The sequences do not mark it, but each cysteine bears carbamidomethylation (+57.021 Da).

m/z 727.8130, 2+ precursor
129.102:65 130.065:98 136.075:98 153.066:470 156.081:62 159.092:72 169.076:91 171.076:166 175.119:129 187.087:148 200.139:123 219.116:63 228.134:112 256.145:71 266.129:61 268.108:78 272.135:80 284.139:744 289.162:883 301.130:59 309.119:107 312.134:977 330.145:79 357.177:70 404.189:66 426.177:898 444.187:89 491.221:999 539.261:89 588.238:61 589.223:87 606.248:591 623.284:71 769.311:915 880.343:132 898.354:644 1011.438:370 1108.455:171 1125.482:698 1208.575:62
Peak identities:
- 491.22: y(4)
- 312.13: b(2)-H2O
- 769.31: y(6)
- 426.18: b(3)-H2O
- 289.16: y(2)
- 1125.48: y(9)
- 898.35: y(7)
- 606.25: y(5)
- 1011.44: y(8)
- 1108.46: y(9)-NH3
- 880.34: y(7)-H2O
- 175.12: y(1)
- 200.14: int. NL-CO
- 228.13: int. NL
- 136.08: imm Y
- 539.26: b(4)-H2O
- 444.19: b(3)
- 589.22: y(5)-NH3
- 272.14: y(2)-NH3
- 330.15: b(2)
- 159.09: imm W
- 357.18: int. NLE
- 404.19: y(3)
- 588.24: y(5)-H2O
- 301.13: int. WN
Matches:
* [Acetyl]-TWNLEYDSDNR: 0.85
PTMs: acetylation on the N-terminus; Mass error: +0.3 ppm; Share of listed intensity explained: 78%; Bond coverage: 9 of 10; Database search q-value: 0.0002; Protein: DUF4595 domain-containing protein (CTI18_00550, A0A2G8I8W0); Protein's organism: Prevotella intermedia; Observed mass: 1453.611 Da

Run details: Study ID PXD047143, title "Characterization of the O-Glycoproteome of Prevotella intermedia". Sample species: Prevotella intermedia ATCC 25611 = DSM 20706. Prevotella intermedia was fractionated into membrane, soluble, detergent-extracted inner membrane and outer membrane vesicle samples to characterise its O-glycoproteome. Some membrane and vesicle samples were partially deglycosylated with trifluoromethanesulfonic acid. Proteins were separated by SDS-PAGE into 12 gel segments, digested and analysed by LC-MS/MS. Experimental condition: strain: ATCC 25611. The protease here was trypsin. Which instrument? Orbitrap Fusion Lumos.